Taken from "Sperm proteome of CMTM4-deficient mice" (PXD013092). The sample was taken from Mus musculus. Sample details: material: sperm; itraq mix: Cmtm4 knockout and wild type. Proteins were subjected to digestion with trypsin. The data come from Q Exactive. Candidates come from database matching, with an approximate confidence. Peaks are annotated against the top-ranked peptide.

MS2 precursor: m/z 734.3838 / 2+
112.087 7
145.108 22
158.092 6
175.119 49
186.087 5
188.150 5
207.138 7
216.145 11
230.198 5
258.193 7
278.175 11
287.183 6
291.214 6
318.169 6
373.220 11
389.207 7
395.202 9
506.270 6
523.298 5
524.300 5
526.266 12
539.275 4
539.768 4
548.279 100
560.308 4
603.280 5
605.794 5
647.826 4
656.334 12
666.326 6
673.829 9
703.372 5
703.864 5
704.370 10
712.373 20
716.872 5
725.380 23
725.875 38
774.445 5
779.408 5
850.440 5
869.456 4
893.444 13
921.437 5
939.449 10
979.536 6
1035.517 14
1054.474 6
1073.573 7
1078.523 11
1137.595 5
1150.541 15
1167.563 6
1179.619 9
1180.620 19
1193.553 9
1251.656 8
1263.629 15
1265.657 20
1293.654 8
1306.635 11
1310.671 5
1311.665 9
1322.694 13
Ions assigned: 175.119 -> y1 +R, 560.308 -> y5, 774.445 -> y7 +LT, 1073.573 -> y10 +GQN, 605.794 -> y11++ +D[Cation:Na], 258.193 -> b1 +[iTRAQ4plex]-I, 395.202 -> b2 +D[Cation:Na], 1293.654 -> b11, 158.092 -> y1-NH3, 1193.553 -> y11-NH3, 230.198 -> a1, 1265.657 -> a11, 725.380 -> parent-H2O++, 725.875 -> parent-NH3++, 112.087 -> immonium R-NH3, 145.108 -> intact tag
Proposed peptide: [iTRAQ4plex]-IDGQNLTVTGQR with a sodium ion in place of a proton (+21.982 Da); the site is not settled
Estimated confidence: toss-up
Measured neutral mass: 1466.753 Da